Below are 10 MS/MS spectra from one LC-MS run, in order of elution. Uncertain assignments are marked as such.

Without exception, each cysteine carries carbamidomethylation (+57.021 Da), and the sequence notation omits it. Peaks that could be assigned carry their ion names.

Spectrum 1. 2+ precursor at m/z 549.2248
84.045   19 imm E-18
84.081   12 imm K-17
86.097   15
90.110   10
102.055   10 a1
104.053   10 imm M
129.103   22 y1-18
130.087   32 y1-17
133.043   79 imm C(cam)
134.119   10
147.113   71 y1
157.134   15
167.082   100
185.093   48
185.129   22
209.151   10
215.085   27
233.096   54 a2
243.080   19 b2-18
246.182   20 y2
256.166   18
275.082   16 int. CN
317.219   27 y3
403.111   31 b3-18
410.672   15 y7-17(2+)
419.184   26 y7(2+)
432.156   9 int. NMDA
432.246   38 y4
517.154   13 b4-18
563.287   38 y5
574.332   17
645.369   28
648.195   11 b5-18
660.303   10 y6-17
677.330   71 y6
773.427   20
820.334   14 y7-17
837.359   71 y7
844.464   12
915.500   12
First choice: EMCNMDAVK (99%)
Bonds covered: 7 of 8
Order taken from the database: E1-M2

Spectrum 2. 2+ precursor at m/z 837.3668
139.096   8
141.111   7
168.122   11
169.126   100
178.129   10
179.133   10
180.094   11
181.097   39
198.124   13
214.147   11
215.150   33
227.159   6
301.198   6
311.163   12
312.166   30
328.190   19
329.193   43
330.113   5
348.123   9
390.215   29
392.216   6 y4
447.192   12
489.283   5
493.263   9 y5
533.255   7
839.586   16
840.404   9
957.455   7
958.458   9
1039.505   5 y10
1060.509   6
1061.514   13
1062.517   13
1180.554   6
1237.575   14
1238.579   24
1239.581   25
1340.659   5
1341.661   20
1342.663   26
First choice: VTCNCGNEFVTGSTK (60%)

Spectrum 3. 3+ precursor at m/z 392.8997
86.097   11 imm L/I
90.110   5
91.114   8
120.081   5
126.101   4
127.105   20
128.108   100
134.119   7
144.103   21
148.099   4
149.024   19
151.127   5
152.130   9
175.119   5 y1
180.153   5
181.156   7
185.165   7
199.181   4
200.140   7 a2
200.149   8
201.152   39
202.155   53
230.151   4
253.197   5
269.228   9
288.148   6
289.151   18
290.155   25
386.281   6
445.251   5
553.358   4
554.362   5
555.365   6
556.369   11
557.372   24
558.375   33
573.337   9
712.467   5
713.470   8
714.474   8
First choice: NLPQVHTIVR (60%)

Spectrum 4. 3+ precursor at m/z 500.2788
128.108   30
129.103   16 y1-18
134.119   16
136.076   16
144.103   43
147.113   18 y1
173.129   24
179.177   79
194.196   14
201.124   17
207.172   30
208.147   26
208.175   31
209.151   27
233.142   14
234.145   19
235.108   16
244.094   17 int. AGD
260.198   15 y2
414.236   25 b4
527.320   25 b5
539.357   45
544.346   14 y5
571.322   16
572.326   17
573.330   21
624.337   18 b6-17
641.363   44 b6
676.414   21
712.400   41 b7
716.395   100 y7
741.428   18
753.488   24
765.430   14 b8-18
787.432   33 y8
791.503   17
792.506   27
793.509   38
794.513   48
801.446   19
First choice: KVDALNAAGDNAVIK (99%)
Bonds covered: 8 of 14
Order taken from the database: K1-A4, G9-D10, N11-V13

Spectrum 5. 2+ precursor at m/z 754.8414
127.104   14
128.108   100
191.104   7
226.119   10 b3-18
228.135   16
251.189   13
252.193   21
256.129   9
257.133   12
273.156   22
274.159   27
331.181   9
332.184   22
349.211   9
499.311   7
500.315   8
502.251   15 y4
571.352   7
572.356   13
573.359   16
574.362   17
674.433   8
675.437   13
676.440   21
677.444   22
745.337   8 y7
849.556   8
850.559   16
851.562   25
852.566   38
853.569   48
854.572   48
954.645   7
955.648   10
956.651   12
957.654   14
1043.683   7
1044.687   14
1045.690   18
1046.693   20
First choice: ATAYDEIDGAPEEK (60%)

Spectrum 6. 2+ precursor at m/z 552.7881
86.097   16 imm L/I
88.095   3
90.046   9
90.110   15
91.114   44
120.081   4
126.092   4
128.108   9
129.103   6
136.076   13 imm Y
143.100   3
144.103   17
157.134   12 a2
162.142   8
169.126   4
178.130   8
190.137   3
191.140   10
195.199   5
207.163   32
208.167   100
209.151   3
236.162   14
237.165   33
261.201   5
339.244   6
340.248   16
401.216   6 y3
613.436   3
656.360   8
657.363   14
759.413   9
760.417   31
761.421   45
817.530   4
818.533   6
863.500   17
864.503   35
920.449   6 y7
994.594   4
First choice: AIYDQIPER (90%)
Bonds covered: 2 of 8
Order taken from the database: A1-I2, Y3-I6, P7-R9

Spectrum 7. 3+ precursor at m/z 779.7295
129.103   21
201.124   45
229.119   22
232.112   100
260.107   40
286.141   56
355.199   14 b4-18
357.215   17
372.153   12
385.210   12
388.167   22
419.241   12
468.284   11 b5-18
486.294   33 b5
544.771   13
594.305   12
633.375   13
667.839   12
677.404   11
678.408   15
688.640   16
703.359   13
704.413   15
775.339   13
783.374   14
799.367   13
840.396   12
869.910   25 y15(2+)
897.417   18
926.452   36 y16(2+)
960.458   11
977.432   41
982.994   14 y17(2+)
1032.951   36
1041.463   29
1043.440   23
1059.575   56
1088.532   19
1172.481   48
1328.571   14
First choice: LGTTIIYVTHDQTEAM(ox)TLGTR (60%)

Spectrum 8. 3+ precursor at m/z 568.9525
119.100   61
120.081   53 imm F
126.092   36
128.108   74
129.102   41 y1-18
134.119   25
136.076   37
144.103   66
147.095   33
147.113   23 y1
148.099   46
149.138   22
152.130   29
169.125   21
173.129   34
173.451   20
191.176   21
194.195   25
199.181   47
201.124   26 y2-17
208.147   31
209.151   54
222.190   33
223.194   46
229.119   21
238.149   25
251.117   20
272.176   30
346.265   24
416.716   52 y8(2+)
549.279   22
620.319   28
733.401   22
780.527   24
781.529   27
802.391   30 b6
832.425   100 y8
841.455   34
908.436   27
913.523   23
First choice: KFPWNEAPDVMTAAK (60%)

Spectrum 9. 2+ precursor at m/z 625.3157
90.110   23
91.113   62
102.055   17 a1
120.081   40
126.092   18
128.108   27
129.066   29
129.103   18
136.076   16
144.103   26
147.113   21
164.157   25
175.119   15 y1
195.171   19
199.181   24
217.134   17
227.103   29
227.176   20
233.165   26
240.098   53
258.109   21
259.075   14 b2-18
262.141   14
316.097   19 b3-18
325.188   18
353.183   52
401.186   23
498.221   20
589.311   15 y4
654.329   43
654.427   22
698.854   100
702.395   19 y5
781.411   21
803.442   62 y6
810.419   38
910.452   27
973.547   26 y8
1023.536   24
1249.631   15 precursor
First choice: EM(ox)GITLDWIR (99%)
Bonds covered: 5 of 9
Order taken from the database: E1-M2, G3-I4, D7-I9

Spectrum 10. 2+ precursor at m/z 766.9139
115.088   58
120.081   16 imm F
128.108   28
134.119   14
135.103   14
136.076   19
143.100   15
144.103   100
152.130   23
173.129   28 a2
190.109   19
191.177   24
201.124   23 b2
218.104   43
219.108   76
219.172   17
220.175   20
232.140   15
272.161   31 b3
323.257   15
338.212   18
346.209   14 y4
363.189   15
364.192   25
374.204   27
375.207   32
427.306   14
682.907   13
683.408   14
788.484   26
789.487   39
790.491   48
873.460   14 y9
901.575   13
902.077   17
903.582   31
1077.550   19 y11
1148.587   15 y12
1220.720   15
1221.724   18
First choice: TVALAGFGNVAWGAAK (90%)
Bonds covered: 6 of 15
Order taken from the database: T1-V2, G6-F7, G8-W12, G13-K16

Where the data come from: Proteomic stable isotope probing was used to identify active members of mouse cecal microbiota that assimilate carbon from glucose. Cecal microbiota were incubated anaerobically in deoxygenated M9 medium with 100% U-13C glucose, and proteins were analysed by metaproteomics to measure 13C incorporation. Recorded for this sample: organism: mouse cecal microbiota; treatment: 100% U-13C glucose labelling; medium: deoxygenated M9 medium with 0.3 g/L sodium thioglycolate; setting: anaerobic incubation. Digested with trypsin. MS instrument: Orbitrap Fusion Lumos | fragmentation: HCD.